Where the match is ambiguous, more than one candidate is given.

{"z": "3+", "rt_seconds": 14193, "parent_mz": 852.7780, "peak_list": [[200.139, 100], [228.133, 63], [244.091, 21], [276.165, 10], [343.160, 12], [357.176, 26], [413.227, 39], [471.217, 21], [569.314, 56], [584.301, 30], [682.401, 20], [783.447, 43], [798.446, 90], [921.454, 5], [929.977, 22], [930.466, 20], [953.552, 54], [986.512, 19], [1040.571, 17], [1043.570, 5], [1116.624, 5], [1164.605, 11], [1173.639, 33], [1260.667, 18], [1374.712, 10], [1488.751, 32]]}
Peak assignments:
276.165 y2 +TR
413.227 y3 +H
569.314 y5 +GV
682.401 y6 +L
783.447 y7 +T
953.552 y9 +GL
1116.624 y10 +Y
1173.639 y11 +G
1260.667 y12 +S
1374.712 y13 +N
1488.751 y14 +N
929.977 y17(2+) +EQI
986.512 y18(2+) +I
1164.605 y21(2+) +DQL
228.133 b2 +NL
343.160 b3 +D
471.217 b4 +Q
584.301 b5 +L
921.454 y17-NH3(2+)
200.139 a2
244.091 int(DQ)
357.176 int(LDQ)
Peptide call: NLDQLIEQINNSGYGLTLGVHTR isolated at M+1
ID confidence: 90%
Formula: C110H179N33O37
Bonds covered: 16 of 22
Neutral mass: 2555.312 Da (M+1 peak)
Stretches of unproven order: N1-L2, E7-I9, G15-L16, G19-V20, T22-R23

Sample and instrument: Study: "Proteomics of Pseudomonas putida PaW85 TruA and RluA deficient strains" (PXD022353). The origin of the sample is Pseudomonas putida KT2440. The sample: strain: PaW85 (KT2440 isogenic); material: whole cells; genotype: rluA deletion; medium: M9 glucose + casamino acids; time: mid-log phase. Proteins were proteolysed with trypsin. Tandem mass spectra were obtained on LTQ Orbitrap XL.